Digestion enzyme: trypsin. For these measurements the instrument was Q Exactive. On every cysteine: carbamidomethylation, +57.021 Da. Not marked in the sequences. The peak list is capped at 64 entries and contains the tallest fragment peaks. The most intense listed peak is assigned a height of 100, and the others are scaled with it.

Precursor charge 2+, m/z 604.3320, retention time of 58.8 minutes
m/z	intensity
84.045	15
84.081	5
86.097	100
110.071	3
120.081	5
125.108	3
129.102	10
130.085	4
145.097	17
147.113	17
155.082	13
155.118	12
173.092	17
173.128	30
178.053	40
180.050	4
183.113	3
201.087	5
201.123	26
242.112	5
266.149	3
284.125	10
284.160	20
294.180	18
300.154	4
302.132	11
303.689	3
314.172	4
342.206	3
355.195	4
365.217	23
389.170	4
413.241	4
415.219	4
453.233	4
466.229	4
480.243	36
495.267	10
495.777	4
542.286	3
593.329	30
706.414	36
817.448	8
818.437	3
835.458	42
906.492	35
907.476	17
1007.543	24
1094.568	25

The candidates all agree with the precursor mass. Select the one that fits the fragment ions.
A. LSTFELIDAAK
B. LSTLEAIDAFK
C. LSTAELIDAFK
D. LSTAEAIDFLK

LSTAELIDAFK (C). Looking at matched b and y ions, we get 5 for A, 9 for B, 11 for C and 7 for D.

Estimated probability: 0.99
Peak annotations: {"86.097": "L/I immonium", "835.458": "y_7", "706.414": "y_6", "480.243": "y_4", "906.492": "y_8", "173.128": "a_2", "593.329": "y_5", "201.123": "b_2", "1094.568": "y_10", "1007.543": "y_9", "365.217": "y_3", "284.160": "b_3-H2O", "294.180": "y_2", "147.113": "y_1", "145.097": "int(TA-CO)", "173.092": "int(TA)", "84.045": "E-H2O immonium", "155.082": "int(TA-H2O)", "302.132": "int(TAE)", "129.102": "y_1-H2O", "495.267": "y_9-H2O(2+)", "284.125": "int(TAE-H2O)", "817.448": "y_7-H2O", "120.081": "F immonium", "201.087": "int(AE)", "84.081": "K-NH3 immonium", "355.195": "b_4-H2O", "300.154": "int(IDA)", "314.172": "int(AEL)", "415.219": "int(TAEL)", "413.241": "int(LIDA)", "130.085": "y_1-NH3", "183.113": "b_2-H2O", "818.437": "y_7-NH3"}